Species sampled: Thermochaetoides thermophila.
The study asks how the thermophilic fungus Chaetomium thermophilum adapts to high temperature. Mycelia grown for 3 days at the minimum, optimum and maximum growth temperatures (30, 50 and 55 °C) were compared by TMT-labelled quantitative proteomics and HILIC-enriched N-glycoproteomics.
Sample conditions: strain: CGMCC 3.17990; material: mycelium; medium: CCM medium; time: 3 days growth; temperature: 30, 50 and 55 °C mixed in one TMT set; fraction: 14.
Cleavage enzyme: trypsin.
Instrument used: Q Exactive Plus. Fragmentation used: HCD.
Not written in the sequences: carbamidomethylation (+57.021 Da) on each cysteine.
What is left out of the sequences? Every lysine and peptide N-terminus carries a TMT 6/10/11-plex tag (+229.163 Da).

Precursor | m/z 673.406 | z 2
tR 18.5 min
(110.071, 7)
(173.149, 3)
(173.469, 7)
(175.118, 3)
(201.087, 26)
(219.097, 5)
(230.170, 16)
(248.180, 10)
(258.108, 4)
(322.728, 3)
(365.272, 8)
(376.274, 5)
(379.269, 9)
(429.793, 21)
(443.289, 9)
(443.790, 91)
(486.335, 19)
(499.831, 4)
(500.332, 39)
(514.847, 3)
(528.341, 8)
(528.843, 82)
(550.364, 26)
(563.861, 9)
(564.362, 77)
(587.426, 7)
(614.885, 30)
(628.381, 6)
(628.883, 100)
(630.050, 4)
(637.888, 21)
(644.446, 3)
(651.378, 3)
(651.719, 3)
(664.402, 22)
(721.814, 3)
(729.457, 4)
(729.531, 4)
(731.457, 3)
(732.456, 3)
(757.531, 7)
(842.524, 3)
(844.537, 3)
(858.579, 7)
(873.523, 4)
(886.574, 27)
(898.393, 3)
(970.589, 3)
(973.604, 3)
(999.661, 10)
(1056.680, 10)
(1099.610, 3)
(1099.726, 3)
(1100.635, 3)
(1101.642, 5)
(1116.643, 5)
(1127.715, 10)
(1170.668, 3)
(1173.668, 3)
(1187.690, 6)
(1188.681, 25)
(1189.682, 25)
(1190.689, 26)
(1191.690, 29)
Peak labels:
  219.10 y2 +EA
  587.43 b1 +K
  644.45 b2 +G
  757.53 b3 +L
  886.57 b4 +E
  443.79 b4++
  999.66 b5 +I
  500.33 b5++
  1056.68 b6 +G
  528.84 b6++
  1127.72 b7 +A
  564.36 b7++
  628.88 b8++ +E
  201.09 y2-H2O
  729.53 a3
  858.58 a4
  1099.73 a7
  664.40 prec-H2O++
  258.11 GAE internal
  230.17 intact tag
Top candidate: KGLEIGAEA, probability 99%
Modifications: only the fixed ones | Formula: C54[13C]8H106N12[15N]2O18 | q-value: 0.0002 | Protein match: Protein farnesyltransferase/geranylgeranyltransferase type-1 subunit alpha (CTHT_0065490, G0SG91) | Position in protein: 322-330 | Protein's organism: Chaetomium thermophilum | Measured neutral mass: 1344.797 Da